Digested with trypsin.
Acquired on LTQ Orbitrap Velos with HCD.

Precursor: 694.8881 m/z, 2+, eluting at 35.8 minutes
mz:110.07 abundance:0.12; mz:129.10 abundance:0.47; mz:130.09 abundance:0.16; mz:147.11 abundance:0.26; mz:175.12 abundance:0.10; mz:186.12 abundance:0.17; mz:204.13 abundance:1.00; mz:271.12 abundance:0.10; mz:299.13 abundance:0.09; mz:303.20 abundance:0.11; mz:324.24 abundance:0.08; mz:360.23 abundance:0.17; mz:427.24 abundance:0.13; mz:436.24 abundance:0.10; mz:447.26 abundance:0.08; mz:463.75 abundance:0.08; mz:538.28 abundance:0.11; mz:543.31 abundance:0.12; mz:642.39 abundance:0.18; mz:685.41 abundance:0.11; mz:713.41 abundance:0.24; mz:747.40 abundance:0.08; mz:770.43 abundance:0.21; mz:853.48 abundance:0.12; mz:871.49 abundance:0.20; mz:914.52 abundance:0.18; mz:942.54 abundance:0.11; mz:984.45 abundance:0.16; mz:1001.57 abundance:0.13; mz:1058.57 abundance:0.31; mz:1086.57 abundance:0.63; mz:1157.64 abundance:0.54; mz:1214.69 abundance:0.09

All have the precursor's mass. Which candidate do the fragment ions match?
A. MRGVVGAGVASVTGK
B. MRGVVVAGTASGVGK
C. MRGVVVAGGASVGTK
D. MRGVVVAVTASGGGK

Selected: B, MRGVVVAGTASGVGK. b and y ions that find a matching peak: 3 for A, 13 for B, 6 for C and 6 for D.

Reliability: 99%
Ion assignments: 129.10 [y1-H2O], 130.09 [y1-NH3], 147.11 [y1], 186.12 [y2-H2O], 204.13 [y2], 271.12 [b2-NH3], 303.20 [y3], 360.23 [y4], 427.24 [b9-H2O²⁺], 436.24 [b9²⁺], 447.26 [y5], 543.31 [b5], 642.39 [b6], 713.41 [b7], 747.40 [y9], 770.43 [b8], 853.48 [b9-H2O], 871.49 [b9], 1058.57 [a12], 1086.57 [b12]